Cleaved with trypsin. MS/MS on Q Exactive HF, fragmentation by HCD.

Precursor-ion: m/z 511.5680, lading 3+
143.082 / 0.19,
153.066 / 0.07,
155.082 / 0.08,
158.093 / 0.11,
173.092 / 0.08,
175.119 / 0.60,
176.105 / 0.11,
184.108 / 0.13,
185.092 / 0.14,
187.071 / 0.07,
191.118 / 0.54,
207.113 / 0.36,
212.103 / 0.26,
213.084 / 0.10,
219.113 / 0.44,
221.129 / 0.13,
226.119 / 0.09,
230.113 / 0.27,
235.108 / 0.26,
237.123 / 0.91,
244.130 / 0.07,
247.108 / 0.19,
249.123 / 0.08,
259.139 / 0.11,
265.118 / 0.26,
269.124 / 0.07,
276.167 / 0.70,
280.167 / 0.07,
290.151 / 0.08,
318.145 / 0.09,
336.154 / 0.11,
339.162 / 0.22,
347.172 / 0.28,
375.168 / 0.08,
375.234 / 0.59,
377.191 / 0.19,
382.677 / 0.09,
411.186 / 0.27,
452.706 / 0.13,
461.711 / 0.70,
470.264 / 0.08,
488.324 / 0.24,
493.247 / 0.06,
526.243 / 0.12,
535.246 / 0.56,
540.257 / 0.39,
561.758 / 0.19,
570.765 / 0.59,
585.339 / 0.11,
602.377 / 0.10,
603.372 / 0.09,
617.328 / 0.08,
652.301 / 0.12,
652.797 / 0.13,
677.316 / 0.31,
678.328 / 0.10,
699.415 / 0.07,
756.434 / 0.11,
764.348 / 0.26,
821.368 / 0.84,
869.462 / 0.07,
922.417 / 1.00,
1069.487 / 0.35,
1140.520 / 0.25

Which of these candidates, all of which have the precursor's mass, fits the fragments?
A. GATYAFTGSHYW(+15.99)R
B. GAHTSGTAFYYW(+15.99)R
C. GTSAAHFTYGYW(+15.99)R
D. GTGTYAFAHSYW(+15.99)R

Choice A (GATYAFTGSHYW(+15.99)R).

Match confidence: 0.90
Assigned peaks: 922.417 -> y7, 237.123 -> internal TY-CO, 821.368 -> y6, 461.711 -> y7^2, 175.119 -> y1, 570.765 -> y9^2, 535.246 -> y8^2, 191.118 -> internal AF-CO, 219.113 -> internal AF, 540.257 -> y3, 207.113 -> internal YA-CO, 1069.487 -> y8, 677.316 -> y4, 230.113 -> b3, 411.186 -> y6^2, 265.118 -> internal TY, 764.348 -> y5, 235.108 -> internal YA, 212.103 -> b3-H2O, 1140.520 -> y9, 339.162 -> y4^2, 561.758 -> y9-H2O^2, 247.108 -> internal TY-H2O, 377.191 -> y2, 652.797 -> y10^2 iso1, 452.706 -> y7-H2O^2, 221.129 -> internal FT-CO, 652.301 -> y10^2, 526.243 -> y8-H2O^2, 336.154 -> internal ATY, 158.093 -> y1-NH3, 382.677 -> y5^2, 318.145 -> internal ATY-H2O, 249.123 -> internal FT, 375.168 -> b4-H2O, 155.082 -> internal AT-H2O, 173.092 -> internal AT